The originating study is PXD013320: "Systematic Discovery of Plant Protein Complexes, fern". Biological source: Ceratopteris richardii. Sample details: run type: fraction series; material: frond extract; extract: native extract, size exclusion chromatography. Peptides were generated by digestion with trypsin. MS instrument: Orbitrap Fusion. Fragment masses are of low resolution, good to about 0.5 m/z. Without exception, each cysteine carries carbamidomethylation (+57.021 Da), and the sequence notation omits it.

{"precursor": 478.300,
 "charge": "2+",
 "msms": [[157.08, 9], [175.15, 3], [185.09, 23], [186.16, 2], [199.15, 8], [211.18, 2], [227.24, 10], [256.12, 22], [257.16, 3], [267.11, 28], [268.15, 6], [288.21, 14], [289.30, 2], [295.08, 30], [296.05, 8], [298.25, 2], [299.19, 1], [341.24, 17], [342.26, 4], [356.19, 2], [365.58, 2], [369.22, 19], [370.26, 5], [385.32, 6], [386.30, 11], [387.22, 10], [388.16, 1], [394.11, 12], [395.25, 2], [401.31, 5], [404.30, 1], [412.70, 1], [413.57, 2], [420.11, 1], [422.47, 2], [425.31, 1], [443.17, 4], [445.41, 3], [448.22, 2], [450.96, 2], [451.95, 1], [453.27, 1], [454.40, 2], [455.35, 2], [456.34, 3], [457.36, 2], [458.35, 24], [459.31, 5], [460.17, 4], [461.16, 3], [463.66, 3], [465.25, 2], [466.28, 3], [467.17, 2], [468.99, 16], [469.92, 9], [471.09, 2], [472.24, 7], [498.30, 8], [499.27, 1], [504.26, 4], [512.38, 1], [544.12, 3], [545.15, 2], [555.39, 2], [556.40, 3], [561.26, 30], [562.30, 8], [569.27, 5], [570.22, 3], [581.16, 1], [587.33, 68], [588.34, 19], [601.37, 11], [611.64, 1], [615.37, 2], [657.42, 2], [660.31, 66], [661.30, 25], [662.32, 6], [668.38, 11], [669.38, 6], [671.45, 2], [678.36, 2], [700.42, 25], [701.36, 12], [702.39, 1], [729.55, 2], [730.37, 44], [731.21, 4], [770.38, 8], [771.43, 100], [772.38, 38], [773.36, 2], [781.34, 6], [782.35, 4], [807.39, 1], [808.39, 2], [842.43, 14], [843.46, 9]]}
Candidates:
* IAAIEAVLR (99%)
Elemental formula: C43H78N12O12 | Explained intensity: 49% | Bond coverage: 8 of 8 | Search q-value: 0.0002 | Organism: Ceratopteris richardii
Peak annotations: 157.08 = a2 or y1-H2O | 175.15 = y1 | 185.09 = b2 | 256.12 = b3 | 288.21 = y2 | 341.24 = a4 | 369.22 = b4 or y3-H2O | 386.30 = y7^2 | 387.22 = y3 | 388.16 = y3 isotope | 458.35 = y4 | 459.31 = y4 isotope | 498.30 = b5 | 499.27 = b5 isotope | 587.33 = y5 | 588.34 = y5 isotope | 668.38 = b7 | 700.42 = y6 | 701.36 = y6 isotope | 771.43 = y7 | 772.38 = y7 isotope | 842.43 = y8 | 843.46 = y8 isotope